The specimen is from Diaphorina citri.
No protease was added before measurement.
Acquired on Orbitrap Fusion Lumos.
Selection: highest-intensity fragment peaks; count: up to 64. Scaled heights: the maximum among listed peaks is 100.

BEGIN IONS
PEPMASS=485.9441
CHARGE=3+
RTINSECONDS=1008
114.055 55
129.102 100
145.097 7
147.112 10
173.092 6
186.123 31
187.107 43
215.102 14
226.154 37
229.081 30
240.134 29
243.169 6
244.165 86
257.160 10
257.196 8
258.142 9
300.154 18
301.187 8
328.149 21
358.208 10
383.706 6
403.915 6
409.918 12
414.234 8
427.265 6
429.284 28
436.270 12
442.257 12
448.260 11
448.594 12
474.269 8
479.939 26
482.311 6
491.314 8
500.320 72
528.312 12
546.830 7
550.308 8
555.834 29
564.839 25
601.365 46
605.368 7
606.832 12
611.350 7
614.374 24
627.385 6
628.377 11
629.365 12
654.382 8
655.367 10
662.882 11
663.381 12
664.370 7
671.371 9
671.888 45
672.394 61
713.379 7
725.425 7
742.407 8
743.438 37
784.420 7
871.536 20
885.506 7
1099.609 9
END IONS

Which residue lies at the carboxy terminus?
That is lysine (K).

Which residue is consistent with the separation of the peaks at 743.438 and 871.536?
The step is 128.098; lysine (K) has residue mass 128.095 and matches it.

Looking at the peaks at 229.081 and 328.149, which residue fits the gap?
Here the gap is 99.068, a match for valine (V) with its residue mass of 99.068.

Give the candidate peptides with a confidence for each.
(ac)-ADVEKKAATAGKPK (near certain, 99%)

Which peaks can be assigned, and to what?
114.06 = b1 | 129.10 = y1-H2O | 145.10 = internal AT-CO | 147.11 = y1 | 173.09 = internal AT | 186.12 = internal GK | 187.11 = internal DV-CO | 215.10 = internal DV | 226.15 = y2-H2O | 229.08 = b2 | 240.13 = internal EK-H2O | 244.17 = y2 | 257.16 = internal AGK | 257.20 = internal KK | 258.14 = internal EK | 300.15 = a3 | 301.19 = y6++ | 328.15 = b3 | 358.21 = internal TAGK | 383.71 = b7-H2O++ | 409.92 = y12+++ | 427.27 = y9-H2O++ | 429.28 = y4 | 436.27 = y9++ | 448.26 = y13+++ | 448.59 = y13+++ 13C | 479.94 = p-H2O+++ | 491.31 = y10-H2O++ | 500.32 = y5 | 555.83 = y11-H2O++ | 564.84 = y11++ | 601.37 = y6 | 605.37 = y12-H2O++ | 606.83 = b12++ | 614.37 = y12++ | 662.88 = y13-H2O++ | 663.38 = y13-H2O++ 13C | 671.89 = y13++ | 672.39 = y13++ 13C | 713.38 = b6 | 725.43 = y8-H2O | 743.44 = y8 | 784.42 = b7 | 871.54 = y9